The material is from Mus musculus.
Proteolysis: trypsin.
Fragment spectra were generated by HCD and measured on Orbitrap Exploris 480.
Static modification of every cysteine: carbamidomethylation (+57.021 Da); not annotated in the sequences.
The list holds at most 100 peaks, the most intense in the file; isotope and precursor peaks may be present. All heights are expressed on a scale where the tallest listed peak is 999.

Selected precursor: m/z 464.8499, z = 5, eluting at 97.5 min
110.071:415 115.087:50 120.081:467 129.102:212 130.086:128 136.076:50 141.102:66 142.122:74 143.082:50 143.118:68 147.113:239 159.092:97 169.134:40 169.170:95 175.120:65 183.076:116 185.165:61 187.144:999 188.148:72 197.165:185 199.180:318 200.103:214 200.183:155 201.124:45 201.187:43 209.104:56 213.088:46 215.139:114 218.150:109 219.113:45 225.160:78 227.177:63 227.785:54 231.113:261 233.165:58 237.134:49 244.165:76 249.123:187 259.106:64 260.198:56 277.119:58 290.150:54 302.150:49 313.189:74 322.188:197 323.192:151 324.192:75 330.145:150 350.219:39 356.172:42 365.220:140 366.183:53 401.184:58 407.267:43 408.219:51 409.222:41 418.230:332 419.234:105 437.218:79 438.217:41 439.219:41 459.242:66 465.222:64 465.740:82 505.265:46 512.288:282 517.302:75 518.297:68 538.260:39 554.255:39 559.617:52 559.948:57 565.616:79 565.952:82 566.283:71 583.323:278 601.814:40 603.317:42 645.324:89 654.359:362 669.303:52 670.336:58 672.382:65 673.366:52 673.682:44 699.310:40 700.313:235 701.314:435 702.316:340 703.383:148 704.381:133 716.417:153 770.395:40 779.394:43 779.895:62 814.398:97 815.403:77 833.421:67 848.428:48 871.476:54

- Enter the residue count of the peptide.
  Its length is 20 residues.

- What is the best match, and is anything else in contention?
  - TIAQLVHAFHTTEAQHQFLK [99%]

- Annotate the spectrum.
  147.113 y1, 260.198 y2, 407.267 y3, 672.382 y5, 871.476 y7, 601.814 y10++, 670.336 y11++, 779.394 y13++, 565.616 y14+++, 215.139 b2, 129.102 y1-H2O, 130.086 y1-NH3, 518.297 y4-NH3, 770.395 y13-H2O++, 187.144 a2, 313.189 internal IAQ, 350.219 internal LVH, 356.172 internal HAF, 465.222 internal AQHQ, 110.071 H immonium, 120.081 F immonium, 188.148 a2 isotope, 565.952 y14+++ isotope, 566.283 y14+++ 2nd isotope, 779.895 y13++ isotope

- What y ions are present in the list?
  y1, y2, y3, y5, y7, y10, y11, y13 and y14.

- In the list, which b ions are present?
  b2.